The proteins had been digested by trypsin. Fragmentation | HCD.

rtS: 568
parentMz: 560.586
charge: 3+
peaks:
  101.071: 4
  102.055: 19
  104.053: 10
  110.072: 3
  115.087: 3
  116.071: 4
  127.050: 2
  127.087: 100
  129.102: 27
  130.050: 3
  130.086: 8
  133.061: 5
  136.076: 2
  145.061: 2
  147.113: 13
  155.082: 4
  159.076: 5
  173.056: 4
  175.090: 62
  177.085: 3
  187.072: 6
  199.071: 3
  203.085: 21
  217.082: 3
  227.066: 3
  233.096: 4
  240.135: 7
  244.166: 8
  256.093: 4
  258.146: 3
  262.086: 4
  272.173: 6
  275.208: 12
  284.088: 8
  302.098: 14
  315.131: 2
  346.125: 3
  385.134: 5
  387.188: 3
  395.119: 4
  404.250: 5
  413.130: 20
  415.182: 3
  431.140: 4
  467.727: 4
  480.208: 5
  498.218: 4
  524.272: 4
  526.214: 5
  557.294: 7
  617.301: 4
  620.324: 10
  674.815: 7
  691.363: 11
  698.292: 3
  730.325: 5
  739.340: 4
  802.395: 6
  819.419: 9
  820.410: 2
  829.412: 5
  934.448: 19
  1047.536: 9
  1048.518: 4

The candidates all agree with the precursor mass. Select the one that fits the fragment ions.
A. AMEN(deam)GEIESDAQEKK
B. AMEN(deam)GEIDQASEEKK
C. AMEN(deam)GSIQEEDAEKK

AMEN(deam)GEIDQASEEKK, candidate B.

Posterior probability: 0.99
Marked peaks: 147.11 -> y1; 275.21 -> y2; 404.25 -> y3; 620.32 -> y5; 691.36 -> y6; 819.42 -> y7; 934.45 -> y8; 467.73 -> y8^2; 1047.54 -> y9; 524.27 -> y9^2; 617.30 -> y11^2; 674.82 -> y12^2; 739.34 -> y13^2; 203.09 -> b2; 129.10 -> y1-18; 130.09 -> y1-17; 258.15 -> y4-18^2; 802.40 -> y7-17; 730.33 -> y13-18^2; 175.09 -> a2; 145.06 -> internal N(deam)G-28; 159.08 -> internal AS; 173.06 -> internal N(deam)G; 187.07 -> internal GE; 199.07 -> internal SE-18; 217.08 -> internal SE; 284.09 -> internal EN(deam)G-18; 302.10 -> internal EN(deam)G; 315.13 -> internal DQA; 346.13 -> internal SEE; 387.19 -> internal EEK; 415.18 -> internal N(deam)GEI; 431.14 -> internal EN(deam)GE; 101.07 -> Imm-Q; 102.06 -> Imm-E; 104.05 -> Imm-M